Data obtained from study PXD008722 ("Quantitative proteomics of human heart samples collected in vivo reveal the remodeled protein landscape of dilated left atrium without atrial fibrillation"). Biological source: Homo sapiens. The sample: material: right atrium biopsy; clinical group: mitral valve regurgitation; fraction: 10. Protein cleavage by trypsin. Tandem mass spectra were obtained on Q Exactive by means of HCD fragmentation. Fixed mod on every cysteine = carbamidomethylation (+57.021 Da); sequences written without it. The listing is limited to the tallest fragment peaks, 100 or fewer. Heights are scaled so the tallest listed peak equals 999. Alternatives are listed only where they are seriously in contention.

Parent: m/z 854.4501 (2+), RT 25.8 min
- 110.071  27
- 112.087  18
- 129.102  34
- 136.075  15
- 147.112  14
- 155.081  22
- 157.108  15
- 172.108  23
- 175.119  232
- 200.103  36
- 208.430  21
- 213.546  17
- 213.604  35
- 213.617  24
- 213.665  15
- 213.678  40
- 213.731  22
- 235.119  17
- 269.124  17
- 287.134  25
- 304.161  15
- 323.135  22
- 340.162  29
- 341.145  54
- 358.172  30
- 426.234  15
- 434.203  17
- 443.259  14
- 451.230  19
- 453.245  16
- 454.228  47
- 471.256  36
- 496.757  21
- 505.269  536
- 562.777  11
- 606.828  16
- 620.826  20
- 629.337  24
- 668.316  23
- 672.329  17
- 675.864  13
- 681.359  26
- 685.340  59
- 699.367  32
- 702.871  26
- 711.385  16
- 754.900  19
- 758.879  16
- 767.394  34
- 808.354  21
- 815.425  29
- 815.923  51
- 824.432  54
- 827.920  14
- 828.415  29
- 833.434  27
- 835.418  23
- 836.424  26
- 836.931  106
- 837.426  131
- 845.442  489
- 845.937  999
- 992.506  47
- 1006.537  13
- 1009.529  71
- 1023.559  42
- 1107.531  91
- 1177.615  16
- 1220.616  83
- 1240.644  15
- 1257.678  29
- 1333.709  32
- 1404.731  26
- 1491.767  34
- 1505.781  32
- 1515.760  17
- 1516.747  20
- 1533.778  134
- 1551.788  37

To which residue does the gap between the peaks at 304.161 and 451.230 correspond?
gap=147.069; residue=phenylalanine (F); residue mass=147.068

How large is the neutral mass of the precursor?
1706.886 Da; that is (m/z − 1.00728) times 2.

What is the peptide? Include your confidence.
QASALIDRPAPHFER
Reliability: high, 99%

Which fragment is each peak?
110.071 -> imm. H, 112.087 -> imm. R-NH3, 157.108 -> y_1-H2O, 172.108 -> a_2, 175.119 -> y_1, 200.103 -> b_2, 235.119 -> int. PH, 269.124 -> b_3-H2O, 287.134 -> b_3, 304.161 -> y_2, 340.162 -> b_4-H2O, 341.145 -> b_4-NH3, 358.172 -> b_4, 434.203 -> y_3-NH3, 443.259 -> a_5, 451.230 -> y_3, 453.245 -> b_5-H2O, 454.228 -> b_5-NH3, 471.256 -> b_5, 496.757 -> y_8-NH3^2, 505.269 -> y_8^2, 562.777 -> y_9^2, 620.826 -> b_12-NH3^2, 629.337 -> b_12^2, 668.316 -> y_5-NH3, 675.864 -> y_11^2, 681.359 -> b_7-H2O, 685.340 -> y_5, 699.367 -> b_7, 702.871 -> b_13^2, 711.385 -> y_12^2, 754.900 -> y_13^2, 758.879 -> b_14-NH3^2, 767.394 -> b_14^2, 835.418 -> y_7-H2O, 845.442 -> p-H2O^2, 845.937 -> p-NH3^2, 992.506 -> y_8-NH3, 1006.537 -> b_10-NH3, 1009.529 -> y_8, 1023.559 -> b_10, 1107.531 -> y_9-NH3, 1220.616 -> y_10-NH3, 1240.644 -> b_12-NH3, 1257.678 -> b_12, 1333.709 -> y_11-NH3, 1404.731 -> b_13, 1491.767 -> y_13-NH3, 1505.781 -> a_14, 1515.760 -> b_14-H2O, 1516.747 -> b_14-NH3, 1533.778 -> b_14

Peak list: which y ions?
y1, y2, y3, y5, y8, y9, y11, y12 and y13.

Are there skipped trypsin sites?
It has none.

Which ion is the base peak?
That's p-NH3^2 at m/z 845.937, in other words the whole peptide after loss of ammonia.

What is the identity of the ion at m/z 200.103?
m/z 200.103 is due to b_2, that is, the first 2 residues (QA), charge 1+.